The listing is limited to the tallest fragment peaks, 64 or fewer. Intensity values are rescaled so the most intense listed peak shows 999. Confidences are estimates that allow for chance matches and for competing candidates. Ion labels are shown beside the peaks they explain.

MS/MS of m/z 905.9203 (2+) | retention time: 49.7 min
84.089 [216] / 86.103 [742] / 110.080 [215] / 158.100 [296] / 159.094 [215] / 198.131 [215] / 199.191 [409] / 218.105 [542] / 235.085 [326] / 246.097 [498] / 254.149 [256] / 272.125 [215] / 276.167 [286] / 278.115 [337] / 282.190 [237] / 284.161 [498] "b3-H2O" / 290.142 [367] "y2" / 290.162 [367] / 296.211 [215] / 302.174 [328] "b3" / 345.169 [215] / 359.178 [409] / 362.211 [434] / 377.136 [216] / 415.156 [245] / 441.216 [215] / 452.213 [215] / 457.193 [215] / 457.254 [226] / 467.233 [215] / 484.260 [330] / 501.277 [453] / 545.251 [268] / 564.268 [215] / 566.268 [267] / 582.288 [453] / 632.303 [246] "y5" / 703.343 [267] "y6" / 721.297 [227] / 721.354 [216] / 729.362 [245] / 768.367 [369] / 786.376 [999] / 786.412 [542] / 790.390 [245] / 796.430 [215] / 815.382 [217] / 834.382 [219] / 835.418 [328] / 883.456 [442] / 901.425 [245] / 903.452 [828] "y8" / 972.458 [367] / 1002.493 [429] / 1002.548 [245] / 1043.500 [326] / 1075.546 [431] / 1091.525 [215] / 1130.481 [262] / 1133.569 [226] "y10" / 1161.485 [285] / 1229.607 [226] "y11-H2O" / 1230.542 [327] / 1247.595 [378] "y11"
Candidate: TSLMMNMVLSALNDDR
Est. probability: 90%
Modifications: none; Molecular formula: C73H127N21O26S3; Theoretical neutral mass: 1809.8423 Da; Precursor error: -9.0 ppm; Share of listed intensity explained: 16%; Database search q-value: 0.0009; Protein: Replicative DNA helicase DnaB (dnaB, O25916); Protein positions: 210-225; Residues the ladder does not order: T1-L3, M7-V8, L9-S10, L12-D14, D15-R16

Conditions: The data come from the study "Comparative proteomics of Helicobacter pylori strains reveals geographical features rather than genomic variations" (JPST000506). Recorded for this sample: organism: Helicobacter pylori. Protease used: trypsin.